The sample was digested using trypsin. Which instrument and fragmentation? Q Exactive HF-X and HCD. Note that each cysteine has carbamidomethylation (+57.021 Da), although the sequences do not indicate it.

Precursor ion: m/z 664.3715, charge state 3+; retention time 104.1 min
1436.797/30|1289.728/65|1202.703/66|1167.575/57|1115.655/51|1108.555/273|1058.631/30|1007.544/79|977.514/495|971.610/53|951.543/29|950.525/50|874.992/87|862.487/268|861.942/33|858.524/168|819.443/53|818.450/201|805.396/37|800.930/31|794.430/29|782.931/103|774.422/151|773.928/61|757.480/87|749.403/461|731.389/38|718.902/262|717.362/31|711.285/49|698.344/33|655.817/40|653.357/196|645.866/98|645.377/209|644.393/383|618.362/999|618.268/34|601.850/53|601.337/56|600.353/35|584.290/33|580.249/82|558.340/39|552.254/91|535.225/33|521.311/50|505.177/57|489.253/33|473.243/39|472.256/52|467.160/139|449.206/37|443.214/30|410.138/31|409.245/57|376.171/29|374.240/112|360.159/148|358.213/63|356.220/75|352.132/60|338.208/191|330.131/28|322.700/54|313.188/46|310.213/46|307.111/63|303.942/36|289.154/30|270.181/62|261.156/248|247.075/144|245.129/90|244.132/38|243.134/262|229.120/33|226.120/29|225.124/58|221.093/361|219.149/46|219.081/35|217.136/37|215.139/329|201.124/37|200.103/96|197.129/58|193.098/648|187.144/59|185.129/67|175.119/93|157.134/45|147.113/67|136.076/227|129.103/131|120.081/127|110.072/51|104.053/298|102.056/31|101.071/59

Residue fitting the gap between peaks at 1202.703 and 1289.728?
Between the peaks lies a gap of 87.025, matching serine (S), for which the residue mass is 87.032.

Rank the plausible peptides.
ELLAQFSSGSLTLPMLKR 0.99

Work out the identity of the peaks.
175.119 = y1, 644.393 = y5, 322.700 = y5(2+), 757.480 = y6, 858.524 = y7, 971.610 = y8, 1115.655 = y10, 558.340 = y10(2+), 1202.703 = y11, 601.850 = y11(2+), 1289.728 = y12, 1436.797 = y13, 718.902 = y13(2+), 782.931 = y14(2+), 818.450 = y15(2+), 874.992 = y16(2+), 243.134 = b2, 356.220 = b3, 521.311 = y9-NH3(2+), 773.928 = y14-H2O(2+), 774.422 = y14-NH3(2+), 225.124 = b2-H2O, 338.208 = b3-H2O, 409.245 = b4-H2O, 102.056 = a1, 215.139 = a2, 313.188 = LAQ internal, 101.071 = imm. Q, 104.053 = imm. M, 120.081 = imm. F
Looks chimeric with: GYMDLMPFINK [z=2] - 147.113 = y1, 221.093 = b2, 261.156 = y2, 352.132 = b3, 374.240 = y3, 467.160 = b4, 580.249 = b5, 618.362 = y5, 711.285 = b6, 749.403 = y6, 862.487 = y7, 977.514 = y8, 1108.555 = y9